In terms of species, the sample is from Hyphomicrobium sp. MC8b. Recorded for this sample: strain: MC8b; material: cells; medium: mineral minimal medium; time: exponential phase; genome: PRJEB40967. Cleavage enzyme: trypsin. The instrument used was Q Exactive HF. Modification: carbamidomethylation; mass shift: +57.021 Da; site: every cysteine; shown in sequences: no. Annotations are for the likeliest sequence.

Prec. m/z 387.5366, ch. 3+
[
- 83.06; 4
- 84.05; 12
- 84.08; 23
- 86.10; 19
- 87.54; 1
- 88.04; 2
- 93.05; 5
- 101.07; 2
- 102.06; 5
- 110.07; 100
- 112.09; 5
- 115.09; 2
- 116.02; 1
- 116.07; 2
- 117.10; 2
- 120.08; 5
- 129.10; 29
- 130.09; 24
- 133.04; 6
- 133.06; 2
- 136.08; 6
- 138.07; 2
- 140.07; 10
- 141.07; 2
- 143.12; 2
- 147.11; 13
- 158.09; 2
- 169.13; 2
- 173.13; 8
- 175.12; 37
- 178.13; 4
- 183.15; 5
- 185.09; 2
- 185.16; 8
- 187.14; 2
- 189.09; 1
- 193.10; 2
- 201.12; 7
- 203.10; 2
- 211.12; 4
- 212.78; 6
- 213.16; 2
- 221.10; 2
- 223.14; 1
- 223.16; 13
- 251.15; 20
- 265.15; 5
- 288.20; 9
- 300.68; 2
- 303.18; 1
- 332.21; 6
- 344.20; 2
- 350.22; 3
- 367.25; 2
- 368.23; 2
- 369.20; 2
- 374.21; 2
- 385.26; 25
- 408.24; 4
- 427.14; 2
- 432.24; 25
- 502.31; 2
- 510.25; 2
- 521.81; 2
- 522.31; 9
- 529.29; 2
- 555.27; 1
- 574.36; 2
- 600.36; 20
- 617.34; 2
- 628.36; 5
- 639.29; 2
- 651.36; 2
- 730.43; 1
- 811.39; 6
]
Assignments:
175.12,y1
288.20,y2
385.26,y3
522.31,y4
651.36,y5
811.39,y6
251.15,b2
350.22,b3
510.25,b4
639.29,b5
158.09,y1-NH3
367.25,y3-H2O
368.23,y3-NH3
332.21,b3-H2O
223.16,a2
185.16,int. LV-CO
213.16,int. LV
427.14,int. CEH
84.05,E-H2O immonium
86.10,L/I immonium
102.06,E immonium
110.07,H immonium
112.09,R-NH3 immonium
133.04,C(cam) immonium
Match: HLVCEHPLR, probability 0.99
Chemical formula: C50H81N17O13S | Calculated monoisotopic mass: 1159.5920 Da | Precursor mass error: -3.5 ppm | Share of listed intensity explained: 53% | Backbone bonds with an ion: 7 of 8 | From protein: Isoleucine--tRNA ligase (ileS, A0A1I7NLR8) | Location: 353-361 | Precursor neutral mass: 1159.588 Da | Order not fixed by the main ion series: H1-L2